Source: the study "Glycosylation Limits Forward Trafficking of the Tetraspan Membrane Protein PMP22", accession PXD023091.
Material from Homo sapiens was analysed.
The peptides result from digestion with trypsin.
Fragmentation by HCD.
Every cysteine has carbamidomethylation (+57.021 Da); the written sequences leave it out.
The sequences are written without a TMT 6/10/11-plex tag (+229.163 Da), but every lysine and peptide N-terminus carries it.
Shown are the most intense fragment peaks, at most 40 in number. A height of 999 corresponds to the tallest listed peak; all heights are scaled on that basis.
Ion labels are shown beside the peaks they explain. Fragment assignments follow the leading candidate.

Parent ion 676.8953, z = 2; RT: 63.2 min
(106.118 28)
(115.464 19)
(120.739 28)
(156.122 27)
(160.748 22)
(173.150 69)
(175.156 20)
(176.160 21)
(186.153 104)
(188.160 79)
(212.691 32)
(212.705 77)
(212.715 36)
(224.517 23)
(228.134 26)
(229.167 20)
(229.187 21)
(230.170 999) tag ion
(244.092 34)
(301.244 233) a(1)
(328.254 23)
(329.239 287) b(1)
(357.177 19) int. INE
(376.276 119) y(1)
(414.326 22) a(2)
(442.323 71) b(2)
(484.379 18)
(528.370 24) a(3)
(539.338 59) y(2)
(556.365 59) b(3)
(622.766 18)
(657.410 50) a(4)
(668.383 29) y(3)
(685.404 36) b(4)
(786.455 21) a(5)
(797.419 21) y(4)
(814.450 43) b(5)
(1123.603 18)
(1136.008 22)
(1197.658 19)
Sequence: VINEEYK (0.99)
Modifications: only the fixed ones
Elemental formula: C56[13C]8H103N11[15N]2O18
Share of listed intensity explained: 72%
Bonds covered: 6 of 6
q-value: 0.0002
Measured neutral mass: 1351.776 Da
Residues whose order the peaks leave open: none